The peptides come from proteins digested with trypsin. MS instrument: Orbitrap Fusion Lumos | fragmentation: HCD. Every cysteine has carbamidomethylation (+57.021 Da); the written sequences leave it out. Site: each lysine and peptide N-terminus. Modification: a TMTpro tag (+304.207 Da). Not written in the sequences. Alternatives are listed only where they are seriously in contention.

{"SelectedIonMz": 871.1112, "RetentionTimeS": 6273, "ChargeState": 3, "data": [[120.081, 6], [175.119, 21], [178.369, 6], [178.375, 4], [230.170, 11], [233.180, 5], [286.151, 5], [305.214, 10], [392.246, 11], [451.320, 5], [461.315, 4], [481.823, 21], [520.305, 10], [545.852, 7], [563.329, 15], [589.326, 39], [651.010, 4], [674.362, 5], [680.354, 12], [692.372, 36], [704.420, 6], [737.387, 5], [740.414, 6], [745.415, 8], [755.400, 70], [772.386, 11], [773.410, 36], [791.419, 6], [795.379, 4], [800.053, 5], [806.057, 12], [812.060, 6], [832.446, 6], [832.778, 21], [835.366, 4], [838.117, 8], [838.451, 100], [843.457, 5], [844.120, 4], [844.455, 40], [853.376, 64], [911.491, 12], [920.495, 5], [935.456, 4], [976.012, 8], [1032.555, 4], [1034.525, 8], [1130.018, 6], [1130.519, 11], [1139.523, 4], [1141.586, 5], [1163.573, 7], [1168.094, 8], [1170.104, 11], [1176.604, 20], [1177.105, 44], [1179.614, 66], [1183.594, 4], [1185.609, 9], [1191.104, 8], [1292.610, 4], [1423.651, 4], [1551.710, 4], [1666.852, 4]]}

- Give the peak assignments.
  Imm-F at 120.081 | y1 at 175.119 | y2-NH3 at 286.151 | tag ion at 305.214 | b1 at 461.315 | b3-H3PO4^2+ at 481.823 | b4-H3PO4^2+ at 545.852 | y4 at 563.329 | y5-H2O at 674.362 | y5 at 692.372 | b7-H3PO4^2+ at 740.414 | precursor-H3PO4^3+ at 838.451 | b10-H3PO4^2+ at 911.491 | y7 at 935.456 | b11-H3PO4^2+ at 976.012 | b12-H3PO4^2+ at 1032.555 | y8 at 1034.525 | y9 at 1163.573 | y10 at 1292.610 | y11 at 1423.651 | y12 at 1551.710

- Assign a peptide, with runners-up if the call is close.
  RKS[Phospho]QMEEVQDELFQR
Match probability: 99%
Competing matches: none in contention